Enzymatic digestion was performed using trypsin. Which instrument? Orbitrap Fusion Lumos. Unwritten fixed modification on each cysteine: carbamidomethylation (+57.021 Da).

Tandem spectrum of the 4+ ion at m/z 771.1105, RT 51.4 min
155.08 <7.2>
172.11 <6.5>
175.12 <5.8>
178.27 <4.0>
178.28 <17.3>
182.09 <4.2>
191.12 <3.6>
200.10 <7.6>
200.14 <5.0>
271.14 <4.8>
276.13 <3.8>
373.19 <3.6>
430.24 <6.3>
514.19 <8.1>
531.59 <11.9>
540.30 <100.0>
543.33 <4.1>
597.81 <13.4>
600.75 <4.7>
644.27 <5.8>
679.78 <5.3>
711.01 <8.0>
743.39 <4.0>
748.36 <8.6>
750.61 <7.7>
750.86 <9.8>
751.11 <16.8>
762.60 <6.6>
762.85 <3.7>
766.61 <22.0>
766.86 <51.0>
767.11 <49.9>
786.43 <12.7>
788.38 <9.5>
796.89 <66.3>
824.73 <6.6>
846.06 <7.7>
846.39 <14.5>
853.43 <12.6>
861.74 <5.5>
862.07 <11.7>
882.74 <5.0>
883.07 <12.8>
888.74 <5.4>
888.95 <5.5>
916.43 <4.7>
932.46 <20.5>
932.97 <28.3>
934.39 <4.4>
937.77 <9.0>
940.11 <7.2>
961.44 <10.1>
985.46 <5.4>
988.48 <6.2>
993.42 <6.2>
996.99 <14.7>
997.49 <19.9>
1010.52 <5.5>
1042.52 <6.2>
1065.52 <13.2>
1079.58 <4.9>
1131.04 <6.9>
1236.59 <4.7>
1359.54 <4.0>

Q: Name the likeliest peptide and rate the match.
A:
1. QAAFQM[Oxidation]QMHESALPWDDHRPQVTWR, 90%
2. QAAFQMQM[Oxidation]HESALPWDDHRPQVTWR, 10%
Too few site-determining ions to place the modification firmly.

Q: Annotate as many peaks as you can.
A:
172.11  a2
175.12  y1
182.09  b2-H2O
200.10  b2
271.14  b3
276.13  internal FQ
514.19  internal PWDD
531.59  y12^3
540.30  y8^2
597.81  y9^2
600.75  b10-H2O^2
644.27  b11-H2O^2
679.78  b12-H2O^2
748.36  y11^2
766.61  parent-H2O^4
766.86  parent-NH3^4
767.11  parent-NH3^4 M+1
786.43  y6
788.38  y12-NH3^2
796.89  y12^2
846.06  y20^3
846.39  y20^3 M+1
853.43  y13^2
888.74  y21^3
888.95  y14^2
932.46  y15^2
932.97  y15^2 M+1
934.39  b8-H2O
937.77  y22^3
961.44  y23^3
996.99  y16^2
997.49  y16^2 M+1
1065.52  y17^2
1079.58  y8
1131.04  y18^2
1359.54  b12-NH3

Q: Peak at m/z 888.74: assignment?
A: The peak at m/z 888.74 is the ion y21^3, which here means the last 21 residues (QMQMHESALPWDDHRPQVTWR), charge 3+.

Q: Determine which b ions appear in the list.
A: b2 and b3.